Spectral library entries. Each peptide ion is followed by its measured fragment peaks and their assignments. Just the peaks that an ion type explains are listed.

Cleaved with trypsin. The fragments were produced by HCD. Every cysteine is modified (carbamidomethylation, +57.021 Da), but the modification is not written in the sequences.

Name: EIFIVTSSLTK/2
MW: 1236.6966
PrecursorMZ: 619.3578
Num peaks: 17
129.10 33 y1-H2O
130.09 10 y1-NH3
147.11 21 y1
215.14 100 a2
225.12 13 b2-H2O
233.17 45 internal IF-CO
243.13 43 b2
248.16 13 y2
261.16 15 internal IF
372.19 11 b3-H2O
390.20 11 b3
448.28 6 y4
535.31 14 y5
636.36 53 y6
735.43 94 y7
848.50 32 y8
995.58 44 y9
Estimated confidence: 99%